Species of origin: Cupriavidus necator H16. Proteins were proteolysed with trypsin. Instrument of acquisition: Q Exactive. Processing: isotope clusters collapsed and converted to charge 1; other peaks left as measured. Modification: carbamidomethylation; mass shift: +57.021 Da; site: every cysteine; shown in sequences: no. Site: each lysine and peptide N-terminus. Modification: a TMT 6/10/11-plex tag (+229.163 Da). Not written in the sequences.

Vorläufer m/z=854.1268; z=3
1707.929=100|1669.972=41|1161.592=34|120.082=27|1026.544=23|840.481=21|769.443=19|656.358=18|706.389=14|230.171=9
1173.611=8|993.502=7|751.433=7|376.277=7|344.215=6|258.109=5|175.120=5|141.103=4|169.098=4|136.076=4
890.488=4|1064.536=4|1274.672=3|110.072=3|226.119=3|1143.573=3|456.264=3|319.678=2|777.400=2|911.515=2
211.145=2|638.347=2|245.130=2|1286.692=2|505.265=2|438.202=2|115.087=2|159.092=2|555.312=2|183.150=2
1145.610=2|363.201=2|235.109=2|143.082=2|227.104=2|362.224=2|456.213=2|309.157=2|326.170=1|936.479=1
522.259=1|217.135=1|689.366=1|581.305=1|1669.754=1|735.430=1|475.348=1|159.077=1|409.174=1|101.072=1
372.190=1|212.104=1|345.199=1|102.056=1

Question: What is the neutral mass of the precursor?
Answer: 2559.359 Da, i.e. (m/z − 1.00728) × 3.

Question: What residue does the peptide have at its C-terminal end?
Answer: The residue is arginine (R).

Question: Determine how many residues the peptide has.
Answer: Length: 22 residues.

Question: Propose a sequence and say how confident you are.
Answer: NPNTLAADFIIPAGTEPFVSTR
Confidence: very strong

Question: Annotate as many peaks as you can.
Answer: 102.056 (immonium E), 115.087 (internal-AA-CO), 120.082 (immonium F), 141.103 (internal-PA-CO), 143.082 (internal-AA), 159.077 (internal-GT), 169.098 (internal-PA), 175.120 (y1), 183.150 (internal-IP-CO), 211.145 (internal-IP), 212.104 (internal-PN), 217.135 (internal-PF-CO), 226.119 (internal-PAG), 227.104 (internal-EP), 230.171 (tag ion), 245.130 (internal-PF), 258.109 (internal-AAD), 344.215 (b1), 363.201 (y3), 456.213 (internal-PAGTE), 555.312 (b3), 581.305 (y11(2+)), 638.347 (b4-H2O), 656.358 (b4), 689.366 (y6-NH3), 706.389 (y6), 751.433 (b5-H2O), 769.443 (b5), 840.481 (b6), 911.515 (b7), 936.479 (y8), 993.502 (y9), 1026.544 (b8), 1064.536 (y10), 1143.573 (y11-H2O), 1145.610 (a9), 1161.592 (y11), 1173.611 (b9), 1274.672 (y12), 1286.692 (b10), 1707.929 (b15-H2O)

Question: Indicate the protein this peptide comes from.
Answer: Sulfur oxidation protein (SoxY) (soxY, Q0K5U4), residues 95 to 116.